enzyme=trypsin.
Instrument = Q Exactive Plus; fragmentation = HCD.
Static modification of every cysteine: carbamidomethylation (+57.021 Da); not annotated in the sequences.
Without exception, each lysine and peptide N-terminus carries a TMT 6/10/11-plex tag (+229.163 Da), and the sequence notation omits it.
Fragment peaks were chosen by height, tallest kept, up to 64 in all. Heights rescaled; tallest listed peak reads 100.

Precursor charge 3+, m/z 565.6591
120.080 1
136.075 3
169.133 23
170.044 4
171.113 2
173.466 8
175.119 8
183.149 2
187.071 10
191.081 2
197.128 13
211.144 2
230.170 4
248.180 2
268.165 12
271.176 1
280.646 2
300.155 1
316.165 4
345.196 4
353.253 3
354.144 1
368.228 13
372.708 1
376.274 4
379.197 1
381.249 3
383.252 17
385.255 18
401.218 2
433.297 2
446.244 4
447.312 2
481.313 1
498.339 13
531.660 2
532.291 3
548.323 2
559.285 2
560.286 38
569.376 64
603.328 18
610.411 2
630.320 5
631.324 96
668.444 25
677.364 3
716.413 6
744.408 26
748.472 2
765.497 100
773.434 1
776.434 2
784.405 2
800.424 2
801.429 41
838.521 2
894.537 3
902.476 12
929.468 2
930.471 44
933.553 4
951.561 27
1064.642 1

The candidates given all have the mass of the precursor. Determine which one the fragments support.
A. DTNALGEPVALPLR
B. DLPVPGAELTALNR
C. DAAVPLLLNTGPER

Answer: A
Matches (b and y ions) = 17 for A, 2 for B and 4 for C.

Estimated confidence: 99%
Labelled peaks: [(169.13, "PV-CO internal"), (171.11, "LG internal"), (175.12, "y(1)"), (183.15, "LP-CO internal"), (187.07, "GE internal"), (197.13, "PV internal"), (211.14, "LP internal"), (230.17, "cleaved tag"), (268.17, "PVA internal"), (271.18, "y(2)-NH3"), (300.16, "LGE internal"), (345.20, "b(1)"), (368.23, "y(3)-NH3"), (381.25, "PVAL internal"), (383.25, "y(7)^2"), (385.26, "y(3)"), (446.24, "b(2)"), (481.31, "y(4)-NH3"), (498.34, "y(4)"), (532.29, "a(3)"), (560.29, "b(3)"), (569.38, "y(5)"), (603.33, "a(4)"), (631.32, "b(4)"), (668.44, "y(6)"), (716.41, "a(5)"), (744.41, "b(5)"), (748.47, "y(7)-NH3"), (765.50, "y(7)"), (773.43, "a(6)"), (784.41, "b(6)-NH3"), (801.43, "b(6)"), (894.54, "y(8)"), (902.48, "a(7)"), (930.47, "b(7)"), (933.55, "y(9)-H2O"), (951.56, "y(9)"), (1064.64, "y(10)")]